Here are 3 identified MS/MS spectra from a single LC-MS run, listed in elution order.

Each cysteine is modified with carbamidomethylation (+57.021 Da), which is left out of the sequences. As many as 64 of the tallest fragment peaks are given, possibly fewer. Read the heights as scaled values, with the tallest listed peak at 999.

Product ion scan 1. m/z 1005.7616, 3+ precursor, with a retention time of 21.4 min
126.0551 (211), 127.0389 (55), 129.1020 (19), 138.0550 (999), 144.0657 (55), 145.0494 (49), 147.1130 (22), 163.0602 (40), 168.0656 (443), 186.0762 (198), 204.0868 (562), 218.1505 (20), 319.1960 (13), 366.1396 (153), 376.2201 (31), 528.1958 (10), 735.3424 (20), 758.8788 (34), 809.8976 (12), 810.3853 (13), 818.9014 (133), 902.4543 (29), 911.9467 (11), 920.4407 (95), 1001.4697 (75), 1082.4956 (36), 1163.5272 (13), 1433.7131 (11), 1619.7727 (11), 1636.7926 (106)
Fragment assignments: 138.0550: HexNAc fragment, 204.0868: HexNAc, 168.0656: HexNAc-2H2O, 186.0762: HexNAc-H2O, 366.1396: HexHexNAc, 818.9014: Y1++, 1636.7926: Y1, 920.4407: Y2++, 1001.4697: Y3++, 144.0657: HexNAc fragment, 1082.4956: Y4++, 376.2201: y4, 147.1130: y1, 218.1505: y2, 735.3424: y7, 129.1020: y1-H2O, 319.1960: y3, 1163.5272: Y5++, 1433.7131: Y0, 528.1958: Hex2HexNAc
Possible peptides:
1) RN(+1581.56)VTLDCAQGTAK: highly likely
Elemental formula: C117H199N23O66S

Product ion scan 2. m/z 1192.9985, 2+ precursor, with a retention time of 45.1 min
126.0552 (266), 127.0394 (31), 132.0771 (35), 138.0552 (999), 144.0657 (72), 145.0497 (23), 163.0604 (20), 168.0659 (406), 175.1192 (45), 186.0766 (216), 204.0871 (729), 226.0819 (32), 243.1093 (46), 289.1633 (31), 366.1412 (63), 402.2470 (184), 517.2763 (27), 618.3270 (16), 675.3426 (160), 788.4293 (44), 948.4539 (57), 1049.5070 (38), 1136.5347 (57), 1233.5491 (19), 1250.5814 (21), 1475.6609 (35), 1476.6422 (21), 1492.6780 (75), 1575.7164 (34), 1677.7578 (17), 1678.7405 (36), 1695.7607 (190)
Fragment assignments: 138.0552: HexNAc fragment, 204.0871: HexNAc, 168.0659: HexNAc-2H2O, 186.0766: HexNAc-H2O, 1695.7607: Y1, 402.2470: y3, 675.3426: y6, 1492.6780: Y0, 144.0657: HexNAc fragment, 366.1412: HexHexNAc, 1136.5347: y10, 948.4539: y8, 243.1093: b2, 175.1192: y1, 788.4293: y7, 1049.5070: y9, 226.0819: b2-NH3, 289.1633: y2, 517.2763: y4, 1250.5814: y11, 1233.5491: y11-NH3, 618.3270: y5
Possible peptides:
1) NQN(+892.32)STCIGTDLNR: highly likely
Elemental formula: C91H153N23O49S

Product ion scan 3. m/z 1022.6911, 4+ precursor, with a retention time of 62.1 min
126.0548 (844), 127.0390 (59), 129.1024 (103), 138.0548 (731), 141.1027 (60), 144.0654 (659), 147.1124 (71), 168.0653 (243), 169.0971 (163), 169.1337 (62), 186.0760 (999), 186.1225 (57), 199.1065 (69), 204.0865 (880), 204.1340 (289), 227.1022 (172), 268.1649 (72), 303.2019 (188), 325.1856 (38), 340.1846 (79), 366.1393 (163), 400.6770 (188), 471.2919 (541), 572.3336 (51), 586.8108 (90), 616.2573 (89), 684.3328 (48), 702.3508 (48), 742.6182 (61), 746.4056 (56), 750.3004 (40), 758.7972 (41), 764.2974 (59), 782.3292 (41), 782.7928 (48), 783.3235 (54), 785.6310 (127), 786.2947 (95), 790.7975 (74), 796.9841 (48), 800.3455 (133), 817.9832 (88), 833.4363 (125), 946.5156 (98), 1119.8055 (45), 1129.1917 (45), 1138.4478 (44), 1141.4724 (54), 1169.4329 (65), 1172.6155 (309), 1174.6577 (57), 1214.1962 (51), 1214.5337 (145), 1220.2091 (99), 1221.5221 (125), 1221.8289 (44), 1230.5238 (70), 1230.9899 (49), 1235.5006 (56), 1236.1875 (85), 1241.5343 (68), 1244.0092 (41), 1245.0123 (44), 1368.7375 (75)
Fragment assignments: 186.0760: HexNAc-H2O, 204.0865: HexNAc, 138.0548: HexNAc fragment, 144.0654: HexNAc fragment, 471.2919: y5, 1172.6155: y12, 204.1340: y2, 168.0653: HexNAc-2H2O, 303.2019: y3, 400.6770: b6++, 227.1022: internal-EP, 169.0971: internal-PA, 366.1393: HexHexNAc, 800.3455: b6, 785.6310: b18+++, 833.4363: y9, 129.1024: y1-H2O, 946.5156: y10, 586.8108: y12++, 616.2573: b9++, 817.9832: b19+++, 340.1846: internal-PEL, 1368.7375: y14, 790.7975: b12++, 268.1649: internal-PAV, 147.1124: y1, 199.1065: internal-TP, 1241.5343: Y0+++, 1169.4329: b18-NH3++, 742.6182: b17+++, 141.1027: internal-PA-CO, 186.1225: y2-H2O, 746.4056: y8, 783.3235: b6-NH3, 572.3336: y6, 782.3292: b6-H2O, 325.1856: internal-PAVG
Possible peptides:
1) CDRRPDCRDM(+15.99)SDELNCEEPVPELSSSTPAVGK + O-linked sugar of composition HexNAc1Hex1 (+365.132 Da) (site open): highly likely

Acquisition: Sample: Mus musculus. Experimental condition: material: stomach. The protease here was trypsin. Instrument for these spectra: LTQ Orbitrap Velos.